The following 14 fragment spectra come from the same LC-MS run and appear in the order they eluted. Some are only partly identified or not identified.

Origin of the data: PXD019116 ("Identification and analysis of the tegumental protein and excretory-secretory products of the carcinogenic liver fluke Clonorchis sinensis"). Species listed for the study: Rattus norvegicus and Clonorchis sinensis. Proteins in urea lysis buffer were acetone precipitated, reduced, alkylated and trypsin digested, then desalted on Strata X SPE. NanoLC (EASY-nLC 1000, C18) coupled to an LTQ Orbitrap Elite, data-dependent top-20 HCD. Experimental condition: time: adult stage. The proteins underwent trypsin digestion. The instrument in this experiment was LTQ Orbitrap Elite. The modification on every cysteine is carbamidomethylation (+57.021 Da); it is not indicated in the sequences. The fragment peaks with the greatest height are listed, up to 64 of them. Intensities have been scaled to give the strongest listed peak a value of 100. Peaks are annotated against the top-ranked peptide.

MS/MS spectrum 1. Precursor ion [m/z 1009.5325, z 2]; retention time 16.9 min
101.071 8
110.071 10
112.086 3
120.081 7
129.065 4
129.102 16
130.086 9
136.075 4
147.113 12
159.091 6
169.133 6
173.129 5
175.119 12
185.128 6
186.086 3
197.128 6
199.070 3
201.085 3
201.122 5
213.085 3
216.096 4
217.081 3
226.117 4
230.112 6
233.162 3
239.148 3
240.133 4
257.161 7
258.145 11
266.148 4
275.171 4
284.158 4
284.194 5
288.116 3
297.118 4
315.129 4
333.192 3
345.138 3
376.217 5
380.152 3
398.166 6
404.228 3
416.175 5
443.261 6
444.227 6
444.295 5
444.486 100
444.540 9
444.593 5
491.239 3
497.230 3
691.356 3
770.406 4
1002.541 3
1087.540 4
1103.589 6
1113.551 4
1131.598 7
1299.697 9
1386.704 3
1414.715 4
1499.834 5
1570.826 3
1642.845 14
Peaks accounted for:
101.071: immonium Q
112.086: immonium R-NH3
129.102: y1-H2O
130.086: y1-NH3
136.075: immonium Y
147.113: y1
257.161: y2-H2O
258.145: y2-NH3
266.148: int PVS-H2O
275.171: y2
284.158: int PVS
297.118: b3-H2O
315.129: b3
345.138: int DTQ
376.217: y3
398.166: b4-H2O
416.175: b4
491.239: y4
497.230: b5-H2O
691.356: y6
770.406: b7
1113.551: b10-H2O
1131.598: b10
1414.715: b13
1642.845: b15
Candidates:
#1 EGQTVVRPYTPVSLDTQK - near certain
Chemical formula: C88H144N24O30; Calculated mass: 2017.0480 Da; Neutral mass: 2017.050 Da; Order not shown by the fragments: E1-Q3, V5-R7, P8-T10, P11-V12

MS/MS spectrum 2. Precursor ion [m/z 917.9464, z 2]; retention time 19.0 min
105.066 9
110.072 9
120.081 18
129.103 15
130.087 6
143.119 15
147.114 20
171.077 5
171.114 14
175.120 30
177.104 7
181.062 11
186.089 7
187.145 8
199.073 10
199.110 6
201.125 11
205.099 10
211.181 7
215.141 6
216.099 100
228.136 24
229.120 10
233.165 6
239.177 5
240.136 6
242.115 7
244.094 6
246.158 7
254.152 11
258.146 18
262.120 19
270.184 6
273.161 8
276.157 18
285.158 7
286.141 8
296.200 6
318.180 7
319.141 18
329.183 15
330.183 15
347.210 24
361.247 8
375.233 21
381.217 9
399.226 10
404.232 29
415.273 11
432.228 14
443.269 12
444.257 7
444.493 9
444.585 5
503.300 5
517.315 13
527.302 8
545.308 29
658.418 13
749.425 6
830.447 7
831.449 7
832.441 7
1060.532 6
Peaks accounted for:
175.120: y1
254.152: b3-H2O
527.302: y5-H2O
545.308: y5
830.447: y8
831.449: y8 iso1
Candidates:
#1 GTLNECTTQGLDGLAER - toss-up
Neutral mass: 1833.878 Da

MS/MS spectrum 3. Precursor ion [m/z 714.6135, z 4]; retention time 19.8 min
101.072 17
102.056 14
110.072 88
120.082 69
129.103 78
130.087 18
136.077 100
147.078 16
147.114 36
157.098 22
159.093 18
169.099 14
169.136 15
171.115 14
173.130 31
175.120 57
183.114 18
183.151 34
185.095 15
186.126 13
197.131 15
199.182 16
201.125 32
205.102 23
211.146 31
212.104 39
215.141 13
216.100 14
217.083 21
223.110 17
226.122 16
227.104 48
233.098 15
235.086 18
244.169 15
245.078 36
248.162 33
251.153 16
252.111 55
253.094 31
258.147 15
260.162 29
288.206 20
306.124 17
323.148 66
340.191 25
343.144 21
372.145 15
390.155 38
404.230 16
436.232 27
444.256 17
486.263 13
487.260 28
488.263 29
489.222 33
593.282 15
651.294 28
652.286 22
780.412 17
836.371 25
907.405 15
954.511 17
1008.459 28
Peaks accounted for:
101.072: immonium Q
102.056: immonium E
110.072: immonium H
136.077: immonium Y
175.120: y1
235.086: b2-H2O
253.094: b2
343.144: int PNM
372.145: b3-H2O
390.155: b3
404.230: y3
489.222: b4
651.294: y5
652.286: b5
836.371: y7
907.405: y8
1008.459: y9
Candidates:
#1 DHHVYLEGTLLKPNMVTAGQSCTQR - very likely
Chemical formula: C121H195N37O39S2; Calculated mass: 2854.3854 Da; Neutral mass: 2854.425 Da; Order not shown by the fragments: D1-H2, L6-V16, G19-Q20, S21-C22, T23-Q24

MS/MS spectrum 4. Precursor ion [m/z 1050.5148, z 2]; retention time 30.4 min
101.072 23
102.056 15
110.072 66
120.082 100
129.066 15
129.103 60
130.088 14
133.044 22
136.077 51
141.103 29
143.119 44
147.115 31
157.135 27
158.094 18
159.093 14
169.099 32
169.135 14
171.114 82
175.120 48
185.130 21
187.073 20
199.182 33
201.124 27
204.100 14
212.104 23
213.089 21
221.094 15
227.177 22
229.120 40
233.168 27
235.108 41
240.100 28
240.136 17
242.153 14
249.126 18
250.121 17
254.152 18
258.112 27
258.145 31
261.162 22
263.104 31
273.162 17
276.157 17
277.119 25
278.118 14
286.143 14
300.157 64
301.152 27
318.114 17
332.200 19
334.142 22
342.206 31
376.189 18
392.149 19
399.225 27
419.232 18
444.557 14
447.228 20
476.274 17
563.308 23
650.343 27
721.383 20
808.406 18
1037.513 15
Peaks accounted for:
101.072: immonium Q
102.056: immonium E
120.082: immonium F
129.103: y1-H2O
130.088: y1-NH3
143.119: a2
147.115: y1
171.114: b2
258.145: y2-H2O
276.157: y2
300.157: int ALD
318.114: int EMG
376.189: int LDF
392.149: int DFE
399.225: b4
447.228: int ALDF
476.274: y4
563.308: y5
650.343: y6
721.383: y7
808.406: y8
1037.513: y11
Candidates:
#1 VALDFEQEMGTASASSSLEK - near certain
Chemical formula: C88H142N22O35S; Calculated mass: 2098.9729 Da; Neutral mass: 2099.015 Da; Order not shown by the fragments: V1-A2, L3-D4, F5-M9, G10-A12, S17-L18

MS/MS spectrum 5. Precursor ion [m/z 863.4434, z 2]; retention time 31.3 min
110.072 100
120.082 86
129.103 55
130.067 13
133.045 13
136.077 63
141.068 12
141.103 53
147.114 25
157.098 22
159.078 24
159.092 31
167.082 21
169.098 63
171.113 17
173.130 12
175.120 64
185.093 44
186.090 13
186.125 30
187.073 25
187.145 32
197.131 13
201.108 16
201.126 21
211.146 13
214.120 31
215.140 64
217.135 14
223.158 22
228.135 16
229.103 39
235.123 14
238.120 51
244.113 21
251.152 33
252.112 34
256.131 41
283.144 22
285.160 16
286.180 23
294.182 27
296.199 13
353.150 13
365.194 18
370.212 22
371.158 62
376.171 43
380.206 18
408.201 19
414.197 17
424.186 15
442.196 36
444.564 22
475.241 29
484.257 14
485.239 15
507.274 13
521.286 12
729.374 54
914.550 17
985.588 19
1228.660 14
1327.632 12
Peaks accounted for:
120.082: immonium F
136.077: immonium Y
159.078: a2
175.120: y1
187.073: b2
914.550: y8
985.588: y9
Candidates:
#1 GEFYNEASNLQLAIR with an M+1 precursor - likely
Neutral mass: 1724.872 Da (M+1 peak)

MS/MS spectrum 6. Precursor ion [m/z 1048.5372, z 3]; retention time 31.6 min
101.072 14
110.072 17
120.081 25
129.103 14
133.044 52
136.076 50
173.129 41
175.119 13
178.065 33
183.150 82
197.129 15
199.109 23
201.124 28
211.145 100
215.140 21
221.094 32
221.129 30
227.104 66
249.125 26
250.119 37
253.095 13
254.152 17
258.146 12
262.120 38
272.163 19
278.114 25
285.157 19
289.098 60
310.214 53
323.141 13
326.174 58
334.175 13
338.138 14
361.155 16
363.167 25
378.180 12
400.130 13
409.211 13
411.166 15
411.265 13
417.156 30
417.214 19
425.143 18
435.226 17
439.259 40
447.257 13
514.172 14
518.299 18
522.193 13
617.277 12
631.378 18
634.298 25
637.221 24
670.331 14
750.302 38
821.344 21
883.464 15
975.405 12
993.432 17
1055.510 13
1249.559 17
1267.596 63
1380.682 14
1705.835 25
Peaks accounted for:
101.072: immonium Q
110.072: immonium H
129.103: y1-H2O
133.044: immonium C(cam)
173.129: a2
201.124: b2
258.146: y2-NH3
285.157: int NGL
310.214: int LVP
326.174: int VEP
361.155: b3
417.156: int CQQ
425.143: int DGDH
439.259: int PIVE
447.257: y4
518.299: y5
522.193: int PDGDH
617.277: b5
631.378: y6
634.298: y12++
637.221: int PDGDHD
883.464: y8
1055.510: y10
1267.596: y12
1380.682: y13
1705.835: y16
Candidates:
#1 SICQQNGLVPIVEPEVLPDGDHDLATAQK - very likely
Chemical formula: C135H219N37O47S; Calculated mass: 3142.5605 Da; Neutral mass: 3142.590 Da; Order not shown by the fragments: S1-I2, N6-E13, P14-V16, P18-D19, G20-D21, H22-D23, T26-K29

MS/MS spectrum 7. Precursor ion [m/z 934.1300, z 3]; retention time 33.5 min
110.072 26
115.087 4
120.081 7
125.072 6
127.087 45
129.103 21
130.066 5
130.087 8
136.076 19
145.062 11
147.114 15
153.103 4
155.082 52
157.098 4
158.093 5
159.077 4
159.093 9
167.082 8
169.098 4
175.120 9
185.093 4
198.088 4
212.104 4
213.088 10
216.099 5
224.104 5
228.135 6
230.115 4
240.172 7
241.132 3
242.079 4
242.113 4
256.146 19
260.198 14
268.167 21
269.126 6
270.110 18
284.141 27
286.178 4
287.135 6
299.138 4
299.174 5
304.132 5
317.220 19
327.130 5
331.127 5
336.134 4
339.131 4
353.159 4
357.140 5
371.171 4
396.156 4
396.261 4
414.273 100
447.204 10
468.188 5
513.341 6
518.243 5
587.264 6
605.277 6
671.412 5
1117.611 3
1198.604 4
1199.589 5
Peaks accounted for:
110.072: immonium H
120.081: immonium F
127.087: a2
129.103: y1-H2O
130.087: y1-NH3
136.076: immonium Y
145.062: int GS
147.114: y1
155.082: b2
157.098: int GV
159.077: int SA
159.093: immonium W
167.082: int SP-H2O
185.093: int SP
198.088: int SQ-H2O
212.104: int SAA-H2O
213.088: int PN[Deamidated]
216.099: int SQ
228.135: int AGV
230.115: int SAA
242.113: a3
256.146: int PW-CO
260.198: y2
268.167: int PGL
270.110: b3
284.141: int PW
287.135: int GSAA
299.138: a4
299.174: int AAGV
317.220: y3
327.130: b4
331.127: int SQD
353.159: int QHS
357.140: int PN[Deamidated]GS
371.171: int SPW
396.156: b5-H2O
396.261: y4-H2O
414.273: y4
447.204: int PWY
468.188: int HSQD
513.341: y5
518.243: int FSPW
605.277: int PWYAS
671.412: y7
1117.611: y10
Candidates:
#1 GPN[Deamidated]GSAAGVAAQHSQDFSPWYASVPGLK - very likely
Chemical formula: C125H182N34O40; Calculated mass: 2799.3253 Da; Neutral mass: 2799.368 Da; Order not shown by the fragments: G1-P2, S5-S18, P19-Y21, A22-S23

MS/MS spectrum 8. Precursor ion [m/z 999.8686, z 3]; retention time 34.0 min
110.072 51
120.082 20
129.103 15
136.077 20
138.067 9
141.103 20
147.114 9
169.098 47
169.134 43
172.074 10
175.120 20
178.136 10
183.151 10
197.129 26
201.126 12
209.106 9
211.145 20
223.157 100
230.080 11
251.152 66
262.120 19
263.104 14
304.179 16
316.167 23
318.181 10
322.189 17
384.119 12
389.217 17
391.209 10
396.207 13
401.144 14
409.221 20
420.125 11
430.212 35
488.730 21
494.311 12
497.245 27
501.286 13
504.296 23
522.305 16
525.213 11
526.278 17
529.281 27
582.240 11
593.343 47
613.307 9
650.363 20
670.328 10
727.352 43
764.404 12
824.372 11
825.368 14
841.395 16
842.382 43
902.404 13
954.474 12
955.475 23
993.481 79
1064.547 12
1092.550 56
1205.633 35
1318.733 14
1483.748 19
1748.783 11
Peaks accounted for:
110.072: immonium H
120.082: immonium F
129.103: y1-H2O
141.103: int PA-CO
147.114: y1
169.098: int PA
169.134: int PV-CO
172.074: int GN
183.151: int LP-CO
197.129: int PV
201.126: int SL
209.106: int HA
211.145: int LP
223.157: a2
230.080: int ND
251.152: b2
262.120: int FN
304.179: b3-H2O
316.167: int PAF
318.181: y3
322.189: b3
389.217: y4
391.209: b4-H2O
401.144: int GNND
409.221: b4
430.212: int PAFN
488.730: b10-NH3++
494.311: a5
497.245: b10++
504.296: b5-H2O
522.305: b5
526.278: y5
529.281: int PAFNV
593.343: b6
613.307: y6
650.363: b7
670.328: y7
727.352: y8
764.404: b8
824.372: y9-H2O
842.382: y9
955.475: y10
993.481: b10
1092.550: b11
1205.633: b12
1318.733: b13
1483.748: y15
Candidates:
#1 HIASLAGNNDVILPVPAFNVIN[Deamidated]GGSHAGNK - likely
#2 HIASLAGNNDVILPVPAFN[Deamidated]VINGGSHAGNK - long shot
Neutral mass: 2996.584 Da

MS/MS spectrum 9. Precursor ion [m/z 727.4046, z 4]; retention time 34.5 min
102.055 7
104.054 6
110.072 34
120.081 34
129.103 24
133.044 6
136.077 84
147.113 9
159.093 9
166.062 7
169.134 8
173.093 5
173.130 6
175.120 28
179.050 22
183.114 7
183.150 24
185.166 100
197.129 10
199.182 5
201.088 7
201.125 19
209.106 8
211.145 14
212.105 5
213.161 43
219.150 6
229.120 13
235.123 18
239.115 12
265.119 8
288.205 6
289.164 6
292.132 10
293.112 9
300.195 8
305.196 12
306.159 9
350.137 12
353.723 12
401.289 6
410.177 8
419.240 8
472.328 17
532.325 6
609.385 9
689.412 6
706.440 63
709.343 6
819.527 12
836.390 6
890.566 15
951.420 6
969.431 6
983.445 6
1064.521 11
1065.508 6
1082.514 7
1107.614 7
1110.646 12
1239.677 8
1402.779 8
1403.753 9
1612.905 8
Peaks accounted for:
102.055: immonium E
110.072: immonium H
136.077: immonium Y
169.134: int VP-CO
173.130: int VT-CO
175.120: y1
183.114: int VT-H2O
183.150: int PI-CO
185.166: a2
197.129: int VP
201.125: int VT
209.106: int HA
211.145: int PI
213.161: b2
229.120: int LD
239.115: int TH
288.205: y2
292.132: int GYA
305.196: y5++
306.159: int PHA
350.137: int YEG
353.723: y6++
401.289: y3
419.240: int ALPH
472.328: y4
532.325: int PHAIL
609.385: y5
689.412: y6-NH3
706.440: y6
819.527: y7
890.566: y8
1110.646: y10
1239.677: y11
1402.779: y12
1612.905: y14
Candidates:
#1 IVLDSGDGVTHTVPIYEGYALPHAILR - very likely
Chemical formula: C133H208N34O39; Calculated mass: 2905.5338 Da; Neutral mass: 2905.589 Da; Order not shown by the fragments: I1-V2, L3-V13, P14-I15, G18-Y19

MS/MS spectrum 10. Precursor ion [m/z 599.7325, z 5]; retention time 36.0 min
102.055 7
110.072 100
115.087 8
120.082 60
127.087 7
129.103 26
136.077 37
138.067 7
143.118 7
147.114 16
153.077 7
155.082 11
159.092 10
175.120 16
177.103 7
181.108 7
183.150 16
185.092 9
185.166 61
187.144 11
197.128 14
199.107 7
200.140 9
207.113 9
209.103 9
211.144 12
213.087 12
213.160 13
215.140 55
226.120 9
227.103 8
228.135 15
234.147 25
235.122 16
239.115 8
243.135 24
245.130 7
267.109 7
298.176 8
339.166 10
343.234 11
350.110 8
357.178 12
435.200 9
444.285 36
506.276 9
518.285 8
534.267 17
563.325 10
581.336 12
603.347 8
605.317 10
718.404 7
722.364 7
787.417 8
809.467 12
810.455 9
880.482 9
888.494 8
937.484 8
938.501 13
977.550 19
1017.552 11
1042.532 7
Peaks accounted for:
102.055: immonium E
110.072: immonium H
120.082: immonium F
129.103: y1-H2O
147.114: y1
185.166: a2
213.160: b2
234.147: y2
298.176: int PIS
339.166: int EIN-H2O
357.178: int EIN
444.285: y4
534.267: int PDLAH
563.325: y5-H2O
581.336: y5
880.482: y8
977.550: y9
Candidates:
#1 VIEINLDKLEPHVN[Deamidated]GPFTPDLAHPISK - toss-up
#2 VIEINLDKLEPHVNGPFTPDLAHPISK with an M+1 precursor - long shot
#3 VIEIN[Deamidated]LDKLEPHVNGPFTPDLAHPISK - long shot
Neutral mass: 2993.626 Da

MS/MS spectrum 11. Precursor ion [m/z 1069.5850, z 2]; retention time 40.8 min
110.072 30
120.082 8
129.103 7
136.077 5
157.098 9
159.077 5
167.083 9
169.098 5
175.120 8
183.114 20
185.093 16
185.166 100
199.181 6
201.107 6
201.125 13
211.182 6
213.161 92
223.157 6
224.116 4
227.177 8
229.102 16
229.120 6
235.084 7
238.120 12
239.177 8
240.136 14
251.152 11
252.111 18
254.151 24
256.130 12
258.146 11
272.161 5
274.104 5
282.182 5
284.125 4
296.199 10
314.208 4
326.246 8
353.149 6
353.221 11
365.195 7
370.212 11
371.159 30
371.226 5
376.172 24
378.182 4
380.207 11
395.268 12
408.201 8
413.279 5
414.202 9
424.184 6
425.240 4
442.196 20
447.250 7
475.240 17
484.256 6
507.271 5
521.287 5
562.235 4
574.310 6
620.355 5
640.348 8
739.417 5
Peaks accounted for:
110.072: immonium H
120.082: immonium F
185.166: a2
213.161: b2
238.120: int SAP-H2O
254.151: int ISA-H2O
256.130: int SAP
272.161: int ISA
274.104: int SAD
284.125: int DAP
296.199: int IIS-H2O
314.208: int IIS
326.246: b3
365.195: int NHL
370.212: y3
371.159: int PSAD
376.172: int PMF
395.268: b4-H2O
408.201: int GVNH
413.279: b4
442.196: int PSADA
475.240: int PMFV
484.256: y4
574.310: int PMFVV
640.348: y6
739.417: y7
Candidates:
#1 VIISAPSADAPMFVVGVNHLT - very likely
Chemical formula: C97H156N24O28S; Calculated mass: 2137.1242 Da; Neutral mass: 2137.155 Da; Order not shown by the fragments: V1-I2, A5-V14, G16-V17, H19-T21

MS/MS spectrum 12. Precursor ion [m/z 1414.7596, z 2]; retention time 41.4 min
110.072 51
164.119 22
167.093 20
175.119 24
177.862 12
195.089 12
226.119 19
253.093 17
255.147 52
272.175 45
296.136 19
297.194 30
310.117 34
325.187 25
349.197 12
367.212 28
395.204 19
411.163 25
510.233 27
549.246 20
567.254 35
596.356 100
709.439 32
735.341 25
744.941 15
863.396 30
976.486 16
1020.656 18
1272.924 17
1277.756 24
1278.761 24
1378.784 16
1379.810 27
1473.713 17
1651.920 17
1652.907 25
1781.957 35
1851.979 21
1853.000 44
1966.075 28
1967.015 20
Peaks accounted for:
110.072: immonium H
167.093: int GH-CO
175.119: y1
195.089: int GH
226.119: int GPA
253.093: int HD
255.147: y2-NH3
272.175: y2
296.136: int TGH
310.117: int GHD
325.187: int PAGV
367.212: a4
395.204: b4
411.163: int TGHD
510.233: b5
549.246: b6-H2O
567.254: b6
596.356: y6
709.439: y7
735.341: b8
863.396: b9
976.486: b10
1020.656: y10
1277.756: y13
1278.761: y13 iso1
1378.784: y14
1651.920: y16
1851.979: y18
Candidates:
#1 VTGHDGPAQLAECLTGAEVVIIPAGVPR with an M+1 precursor - near certain
Chemical formula: C123H203N35O39S; Calculated mass: 2826.4698 Da; Neutral mass: 2827.505 Da (M+1 peak); Order not shown by the fragments: V1-H4, P7-A8, A11-E12, C13-L14, G16-E18, V19-I21, P23-V26

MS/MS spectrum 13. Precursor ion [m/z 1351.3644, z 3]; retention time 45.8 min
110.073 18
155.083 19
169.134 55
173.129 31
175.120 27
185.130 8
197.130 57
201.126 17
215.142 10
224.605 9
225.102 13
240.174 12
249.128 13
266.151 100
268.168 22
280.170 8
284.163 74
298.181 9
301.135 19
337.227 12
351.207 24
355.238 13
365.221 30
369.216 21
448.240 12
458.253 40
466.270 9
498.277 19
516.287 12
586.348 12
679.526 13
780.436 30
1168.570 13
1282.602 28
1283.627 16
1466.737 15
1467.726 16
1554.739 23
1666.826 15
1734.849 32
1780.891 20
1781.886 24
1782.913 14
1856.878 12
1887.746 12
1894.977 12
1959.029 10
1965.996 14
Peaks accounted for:
110.073: immonium H
173.129: a2
175.120: y1
201.126: b2
266.151: int PVS-H2O
268.168: int PGI
280.170: b3-H2O
284.163: int PVS
298.181: b3
369.216: int PGIT
458.253: y3
466.270: b5-H2O
516.287: int PGITF
586.348: y4
780.436: y6
1168.570: y9
1283.627: y10
1467.726: y12
1554.739: y13
1734.849: y32++
1781.886: y15
1894.977: y16
1965.996: y17
Candidates:
#1 TVPVSVPGITFLSGGQSEEEAAINLSAIN[Deamidated]CVEGHKPWR with an M+1 precursor - toss-up
#2 TVPVSVPGITFLSGGQSEEEAAIN[Deamidated]LSAINCVEGHKPWR with an M+1 precursor - long shot
Neutral mass: 4051.071 Da (M+1 peak)

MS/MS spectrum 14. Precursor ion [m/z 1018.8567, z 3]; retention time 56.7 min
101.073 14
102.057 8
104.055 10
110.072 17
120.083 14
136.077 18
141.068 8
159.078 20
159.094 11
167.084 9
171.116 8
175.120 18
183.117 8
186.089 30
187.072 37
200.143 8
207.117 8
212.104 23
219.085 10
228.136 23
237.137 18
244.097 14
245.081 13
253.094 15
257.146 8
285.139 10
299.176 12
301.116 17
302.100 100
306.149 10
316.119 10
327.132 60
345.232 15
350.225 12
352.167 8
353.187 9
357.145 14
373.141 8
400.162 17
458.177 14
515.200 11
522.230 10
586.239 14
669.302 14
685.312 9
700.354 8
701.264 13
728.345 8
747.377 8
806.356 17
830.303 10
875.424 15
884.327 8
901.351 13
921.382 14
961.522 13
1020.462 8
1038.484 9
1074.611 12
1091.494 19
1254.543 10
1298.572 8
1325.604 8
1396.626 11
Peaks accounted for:
102.057: immonium E
104.055: immonium M
110.072: immonium H
136.077: immonium Y
175.120: y1
237.137: b2
345.232: y3
350.225: b3
685.312: y13++
747.377: y7
875.424: y9
961.522: b10
1020.462: y10-H2O
1038.484: y10
1074.611: b11
1298.572: y12
Candidates:
#1 VHLLGPSAGELINEAALAMEYGASAEDVAR - very likely
Chemical formula: C132H212N36O45S; Calculated mass: 3053.5128 Da; Neutral mass: 3053.548 Da; Order not shown by the fragments: V1-H2, L4-E10, I12-L17, M19-E20, G22-A23, S24-D27, V28-A29